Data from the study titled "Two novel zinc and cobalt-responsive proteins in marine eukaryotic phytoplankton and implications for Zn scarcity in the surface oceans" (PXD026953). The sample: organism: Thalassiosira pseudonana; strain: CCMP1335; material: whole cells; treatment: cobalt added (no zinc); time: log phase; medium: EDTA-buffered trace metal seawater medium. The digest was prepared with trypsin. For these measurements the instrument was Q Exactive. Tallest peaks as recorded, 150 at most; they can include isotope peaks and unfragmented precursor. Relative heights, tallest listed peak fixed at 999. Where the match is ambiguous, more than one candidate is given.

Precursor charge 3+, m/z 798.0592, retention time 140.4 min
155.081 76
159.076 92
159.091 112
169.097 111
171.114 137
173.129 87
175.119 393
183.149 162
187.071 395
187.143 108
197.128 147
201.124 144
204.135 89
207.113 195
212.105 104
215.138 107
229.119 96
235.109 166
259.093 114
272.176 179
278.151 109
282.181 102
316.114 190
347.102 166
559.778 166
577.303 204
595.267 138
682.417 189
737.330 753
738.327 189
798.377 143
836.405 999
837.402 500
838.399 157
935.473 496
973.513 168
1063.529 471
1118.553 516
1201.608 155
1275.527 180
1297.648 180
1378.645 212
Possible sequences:
1) APLSTIVM[+15.9949]NAGEEGAVVC[+57.0215]GELMK, probable, 90%
Modified residues: oxidation on M8 and carbamidomethylation on C18; Molecular formula: C100H170N26O35S3; Theoretical neutral mass: 2391.1484 Da; Precursor error: +3.1 ppm; Share of listed intensity explained: 66%; Order taken from the database: A1-P2, S4-V7, M8-A10, G11-E13, G14-A15, G19-L21, M22-K23
Annotated peaks: 278.151 y2; 577.303 y5; 737.330 y6; 836.405 y7; 935.473 y8; 1063.529 y10; 1378.645 y13; 169.097 b2; 282.181 b3; 682.417 b7; 159.076 int GE-CO; 171.114 int AV; 173.129 int LS-CO; 187.071 int GE; 187.143 int TI-CO; 197.128 int TI-H2O; 201.124 int LS; 215.138 int TI; 259.093 int EE; 316.114 int GEE; 347.102 int C[+57.0215]GE; 738.327 y6+i; 837.402 y7+i; 838.399 y7+2i